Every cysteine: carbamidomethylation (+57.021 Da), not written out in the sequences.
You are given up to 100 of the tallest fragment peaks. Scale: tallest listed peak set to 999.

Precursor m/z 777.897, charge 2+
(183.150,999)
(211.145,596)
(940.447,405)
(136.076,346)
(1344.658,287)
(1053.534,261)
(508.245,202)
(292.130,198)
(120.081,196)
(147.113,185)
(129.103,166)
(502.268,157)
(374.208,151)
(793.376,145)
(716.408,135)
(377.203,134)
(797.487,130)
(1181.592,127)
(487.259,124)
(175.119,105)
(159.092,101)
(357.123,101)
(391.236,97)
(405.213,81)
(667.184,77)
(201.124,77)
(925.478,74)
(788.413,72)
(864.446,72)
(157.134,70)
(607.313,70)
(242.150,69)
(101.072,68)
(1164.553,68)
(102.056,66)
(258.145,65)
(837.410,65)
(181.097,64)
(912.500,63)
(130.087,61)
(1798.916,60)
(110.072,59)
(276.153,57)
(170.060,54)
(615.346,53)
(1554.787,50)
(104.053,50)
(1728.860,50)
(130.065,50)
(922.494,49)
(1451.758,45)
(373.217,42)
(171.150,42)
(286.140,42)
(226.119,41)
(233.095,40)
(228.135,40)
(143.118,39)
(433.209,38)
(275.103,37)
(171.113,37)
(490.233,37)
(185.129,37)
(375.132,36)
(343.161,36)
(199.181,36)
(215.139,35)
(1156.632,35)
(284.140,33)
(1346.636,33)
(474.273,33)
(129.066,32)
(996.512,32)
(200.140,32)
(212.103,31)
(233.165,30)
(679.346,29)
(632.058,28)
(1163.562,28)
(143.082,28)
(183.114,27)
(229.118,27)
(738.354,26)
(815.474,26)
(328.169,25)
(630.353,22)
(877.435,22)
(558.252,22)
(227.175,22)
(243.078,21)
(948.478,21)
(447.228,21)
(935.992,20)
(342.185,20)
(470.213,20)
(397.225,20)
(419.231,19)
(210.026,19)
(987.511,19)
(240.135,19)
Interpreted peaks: y1+ +K at 147.113 | y2+ +E at 276.153 | y3+ +T at 377.203 | y4+ +M at 508.245 | y5+ +V at 607.313 | y7+ +DA at 793.376 | y8+ +F at 940.447 | y9+ +I at 1053.534 | y10+ +Q at 1181.592 | y11+ +Y at 1344.658 | b2+ +PI at 211.145 | b3+ +Y at 374.208 | b4+ +Q at 502.268 | b5+ +I at 615.346 | b8+ +FDA at 948.478 | y1-H2O+ at 129.103 | y1-NH3+ at 130.087 | y2-H2O+ at 258.145 | y4-H2O+ at 490.233 | y10-NH3+ at 1164.553 | a2+ at 183.150 | a4+ at 474.273 | parent+ at 1554.787 | int. AV-CO at 143.118 | int. AV at 171.113 | int. MT at 233.095 | int. QI at 242.150 | int. DAV at 286.140 | int. YQ at 292.130 | int. IYQ at 405.213 | int. FDAV at 433.209 | int. IFDA at 447.228 | imm Q at 101.072 | imm E at 102.056 | imm M at 104.053 | imm F at 120.081 | imm Y at 136.076
Candidates, best first: {"PIYQIFDAVMTEK": "99%"}
PTMs: none
Calculated monoisotopic mass: 1553.7800 Da
Intensity explained: 66%
Backbone bonds with an ion: 10 of 12
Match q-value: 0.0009
From protein: Elongation factor 2 (Tb10.70.2650, Q38BE4)
Protein's organism: Trypanosoma brucei
Neutral mass: 1553.779 Da
Residues whose order the peaks leave open: P1-I2, D7-A8

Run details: The sample analysed here came from Trypanosoma brucei. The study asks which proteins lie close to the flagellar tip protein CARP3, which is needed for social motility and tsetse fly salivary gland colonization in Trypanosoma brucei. Conditions of this sample: material: cells; time: bloodstream form. Peptides were produced with trypsin as the protease. Recorded on Q Exactive. Fragment peaks have been charge-reduced to 1+ wherever their charge could be determined.